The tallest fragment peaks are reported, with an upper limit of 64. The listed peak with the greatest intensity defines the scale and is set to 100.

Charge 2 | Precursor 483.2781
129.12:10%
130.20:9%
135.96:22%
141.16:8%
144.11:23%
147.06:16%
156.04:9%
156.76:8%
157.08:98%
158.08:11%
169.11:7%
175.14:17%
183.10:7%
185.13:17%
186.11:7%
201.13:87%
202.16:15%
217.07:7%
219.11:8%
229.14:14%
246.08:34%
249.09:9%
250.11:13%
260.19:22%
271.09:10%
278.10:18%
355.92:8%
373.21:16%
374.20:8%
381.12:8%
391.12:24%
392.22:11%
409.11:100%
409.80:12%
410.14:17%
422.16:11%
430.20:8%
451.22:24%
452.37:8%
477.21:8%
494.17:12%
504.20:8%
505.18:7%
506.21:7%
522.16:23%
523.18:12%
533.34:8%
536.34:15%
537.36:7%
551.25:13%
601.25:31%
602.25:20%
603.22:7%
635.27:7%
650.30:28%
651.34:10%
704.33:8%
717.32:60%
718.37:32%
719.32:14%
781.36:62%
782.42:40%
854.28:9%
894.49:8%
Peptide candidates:
#1 ALMNYIIK	0.99
PTMs: none
Calculated mass: 964.5416 Da
Bond coverage: 7 of 7
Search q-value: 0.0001
Protein match: GCN5-related N-acetyltransferase (Tery_1640, Q115B0)
Protein positions: 134-141
Assignments:
129.12:10% = y1-18
130.20:9% = none
135.96:22% = imm(Y)
141.16:8% = none
144.11:23% = none
147.06:16% = y1
156.04:9% = none
156.76:8% = none
157.08:98% = a2
158.08:11% = none
169.11:7% = none
175.14:17% = none
183.10:7% = none
185.13:17% = b2
186.11:7% = none
201.13:87% = none
202.16:15% = none
217.07:7% = none
219.11:8% = none
229.14:14% = none
246.08:34% = none
249.09:9% = none
250.11:13% = none
260.19:22% = y2
271.09:10% = none
278.10:18% = none
355.92:8% = none
373.21:16% = y3
374.20:8% = none
381.12:8% = none
391.12:24% = y6^2
392.22:11% = none
409.11:100% = none
409.80:12% = none
410.14:17% = none
422.16:11% = none
430.20:8% = b4
451.22:24% = none
452.37:8% = none
477.21:8% = none
494.17:12% = none
504.20:8% = none
505.18:7% = none
506.21:7% = none
522.16:23% = none
523.18:12% = none
533.34:8% = none
536.34:15% = y4
537.36:7% = y4 iso1
551.25:13% = none
601.25:31% = none
602.25:20% = none
603.22:7% = none
635.27:7% = none
650.30:28% = y5
651.34:10% = y5 iso1
704.33:8% = none
717.32:60% = none
718.37:32% = none
719.32:14% = none
781.36:62% = y6
782.42:40% = y6 iso1
854.28:9% = none
894.49:8% = y7

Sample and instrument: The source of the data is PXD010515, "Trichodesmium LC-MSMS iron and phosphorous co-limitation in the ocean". The sample was taken from Trichodesmium erythraeum IMS101. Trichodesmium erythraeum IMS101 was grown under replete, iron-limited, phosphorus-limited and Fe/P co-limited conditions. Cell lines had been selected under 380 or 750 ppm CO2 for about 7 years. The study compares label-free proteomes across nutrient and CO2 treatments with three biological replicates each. The proteins were cleaved with trypsin. MS instrument: Orbitrap Fusion. Expect fragment mass errors of up to 0.5 m/z.